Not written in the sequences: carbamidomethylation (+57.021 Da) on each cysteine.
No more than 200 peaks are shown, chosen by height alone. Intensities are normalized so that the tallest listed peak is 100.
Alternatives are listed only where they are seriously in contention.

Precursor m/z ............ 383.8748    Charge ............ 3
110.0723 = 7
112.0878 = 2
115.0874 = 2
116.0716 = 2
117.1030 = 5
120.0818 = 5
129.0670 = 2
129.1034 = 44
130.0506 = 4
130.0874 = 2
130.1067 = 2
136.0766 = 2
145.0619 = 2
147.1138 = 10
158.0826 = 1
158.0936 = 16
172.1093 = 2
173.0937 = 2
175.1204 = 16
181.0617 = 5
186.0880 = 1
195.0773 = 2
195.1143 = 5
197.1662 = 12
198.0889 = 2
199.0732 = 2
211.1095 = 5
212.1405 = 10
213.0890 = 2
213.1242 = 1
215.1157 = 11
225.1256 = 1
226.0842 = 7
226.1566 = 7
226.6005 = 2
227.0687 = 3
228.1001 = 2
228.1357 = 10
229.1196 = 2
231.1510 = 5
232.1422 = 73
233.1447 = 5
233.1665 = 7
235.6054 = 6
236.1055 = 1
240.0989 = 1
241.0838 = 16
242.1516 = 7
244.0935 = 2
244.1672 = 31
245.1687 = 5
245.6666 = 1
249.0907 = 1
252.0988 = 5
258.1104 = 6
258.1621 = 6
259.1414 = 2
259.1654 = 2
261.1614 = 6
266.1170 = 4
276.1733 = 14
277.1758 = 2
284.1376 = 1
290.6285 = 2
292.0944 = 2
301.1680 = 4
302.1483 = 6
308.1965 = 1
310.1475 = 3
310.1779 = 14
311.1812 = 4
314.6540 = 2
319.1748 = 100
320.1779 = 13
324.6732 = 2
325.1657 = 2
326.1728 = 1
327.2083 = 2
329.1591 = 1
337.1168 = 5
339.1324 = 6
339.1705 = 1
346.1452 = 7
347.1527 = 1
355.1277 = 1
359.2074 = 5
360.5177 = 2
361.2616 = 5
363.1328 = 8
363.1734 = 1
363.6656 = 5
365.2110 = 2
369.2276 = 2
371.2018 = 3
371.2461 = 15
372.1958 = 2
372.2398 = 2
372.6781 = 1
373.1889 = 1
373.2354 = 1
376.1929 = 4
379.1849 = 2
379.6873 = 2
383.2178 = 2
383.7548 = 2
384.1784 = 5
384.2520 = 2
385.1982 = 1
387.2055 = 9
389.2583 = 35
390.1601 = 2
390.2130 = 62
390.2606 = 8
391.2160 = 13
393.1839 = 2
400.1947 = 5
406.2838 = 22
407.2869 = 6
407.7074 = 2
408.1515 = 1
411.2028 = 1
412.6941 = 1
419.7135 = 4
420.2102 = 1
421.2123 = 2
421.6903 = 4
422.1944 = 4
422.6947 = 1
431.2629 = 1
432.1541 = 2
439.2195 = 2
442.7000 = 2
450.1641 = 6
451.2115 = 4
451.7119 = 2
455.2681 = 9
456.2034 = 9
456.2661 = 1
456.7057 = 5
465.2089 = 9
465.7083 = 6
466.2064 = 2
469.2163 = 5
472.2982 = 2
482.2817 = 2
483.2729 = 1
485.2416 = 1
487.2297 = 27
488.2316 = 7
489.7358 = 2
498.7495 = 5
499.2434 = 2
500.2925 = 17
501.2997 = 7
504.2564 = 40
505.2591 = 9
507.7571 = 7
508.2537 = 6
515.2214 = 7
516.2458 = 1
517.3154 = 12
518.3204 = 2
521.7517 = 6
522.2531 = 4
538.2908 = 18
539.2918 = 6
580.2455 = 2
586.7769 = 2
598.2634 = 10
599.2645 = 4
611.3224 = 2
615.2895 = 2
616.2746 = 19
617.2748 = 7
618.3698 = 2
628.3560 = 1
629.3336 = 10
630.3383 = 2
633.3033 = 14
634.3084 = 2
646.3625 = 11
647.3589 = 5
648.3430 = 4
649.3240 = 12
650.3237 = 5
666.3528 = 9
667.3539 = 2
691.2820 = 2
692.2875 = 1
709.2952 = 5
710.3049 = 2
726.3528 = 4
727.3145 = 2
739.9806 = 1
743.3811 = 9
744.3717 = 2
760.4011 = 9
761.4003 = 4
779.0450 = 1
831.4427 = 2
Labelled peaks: 112.0878: immonium R-NH3; 120.0818: immonium F; 145.0619: internal-SG; 158.0936: y1-NH3; 175.1204: y1; 186.0880: internal-NA; 215.1157: y2-NH3; 226.0842: internal-EN-H2O; 232.1422: y2; 233.1447: y2 isotope; 233.1665: internal-FL-CO; 240.0989: internal-QE-H2O; 242.1516: internal-LQ; 244.0935: internal-EN; 258.1104: internal-QE; 258.1621: b2-H2O; 259.1654: b2-H2O isotope; 261.1614: internal-FL; 276.1733: b2; 277.1758: b2 isotope; 301.1680: y3-H2O; 302.1483: y3-NH3; 319.1748: y3; 320.1779: y3 isotope; 361.2616: a3; 371.2461: b3-H2O; 373.1889: y4-NH3; 389.2583: b3; 390.2130: y4; 390.2606: b3 isotope; 391.2160: y4 isotope; 407.7074: b7-NH3++; 485.2416: internal-LQEN; 487.2297: y5-NH3; 488.2316: y5-NH3 isotope; 500.2925: b4-NH3; 501.2997: b4-NH3 isotope; 504.2564: y5; 505.2591: y5 isotope; 517.3154: b4; 518.3204: b4 isotope; 615.2895: y6-H2O; 616.2746: y6-NH3; 617.2748: y6-NH3 isotope; 618.3698: a5; 628.3560: b5-H2O; 629.3336: b5-NH3; 630.3383: b5-NH3 isotope; 633.3033: y6; 634.3084: y6 isotope; 646.3625: b5; 743.3811: b6-NH3; 760.4011: b6; 761.4003: b6 isotope; 831.4427: b7
Assignment: KFLQENASGR
Confidence in the match: 99%
Mods: none | Calculated monoisotopic mass: 1148.5938 Da | Order not shown by the fragments: K1-F2

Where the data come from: The material is from Homo sapiens. Digestion enzyme: trypsin. Method used for fragmentation: HCD.